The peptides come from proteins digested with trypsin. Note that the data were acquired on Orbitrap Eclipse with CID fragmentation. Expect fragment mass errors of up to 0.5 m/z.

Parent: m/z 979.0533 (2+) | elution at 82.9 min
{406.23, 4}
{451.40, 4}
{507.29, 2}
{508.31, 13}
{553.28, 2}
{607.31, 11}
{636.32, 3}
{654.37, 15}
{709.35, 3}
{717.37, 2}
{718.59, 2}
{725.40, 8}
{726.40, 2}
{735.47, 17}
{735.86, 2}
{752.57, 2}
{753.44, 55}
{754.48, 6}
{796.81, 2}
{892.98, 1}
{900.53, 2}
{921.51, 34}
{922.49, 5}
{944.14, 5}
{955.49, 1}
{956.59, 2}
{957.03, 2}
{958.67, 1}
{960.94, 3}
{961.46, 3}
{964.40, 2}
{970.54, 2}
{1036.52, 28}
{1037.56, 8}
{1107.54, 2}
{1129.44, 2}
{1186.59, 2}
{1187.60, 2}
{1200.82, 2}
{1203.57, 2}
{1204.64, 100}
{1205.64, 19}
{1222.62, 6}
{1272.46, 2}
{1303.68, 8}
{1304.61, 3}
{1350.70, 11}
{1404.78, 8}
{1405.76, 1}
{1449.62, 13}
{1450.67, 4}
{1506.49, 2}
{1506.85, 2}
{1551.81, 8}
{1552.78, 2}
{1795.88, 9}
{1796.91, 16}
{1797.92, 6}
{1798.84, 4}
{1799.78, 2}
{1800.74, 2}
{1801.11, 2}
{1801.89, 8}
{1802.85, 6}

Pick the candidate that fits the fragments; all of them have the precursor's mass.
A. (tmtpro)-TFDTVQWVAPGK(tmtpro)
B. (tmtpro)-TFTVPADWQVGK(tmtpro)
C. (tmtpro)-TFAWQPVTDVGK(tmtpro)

(tmtpro)-TFTVPADWQVGK(tmtpro), option B. Count the b and y ions that match: 9 for A, 19 for B and 11 for C.

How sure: 0.99
Fragment assignments:
451.40  y1
508.31  y2
607.31  y3
735.47  y4
1204.64  y8
1303.68  y9
1404.78  y10
1551.81  y11
406.23  b1
553.28  b2
654.37  b3
753.44  b4
1222.62  b8
1350.70  b9
1449.62  b10
1186.59  y8-H2O
1187.60  y8-NH3
636.32  b3-H2O
725.40  a4
921.51  y5 or b6
1036.52  y6 or b7
754.48  b4 M+1
1205.64  y8 M+1
1304.61  y9 M+1
1405.76  y10 M+1
1450.67  b10 M+1
1552.78  y11 M+1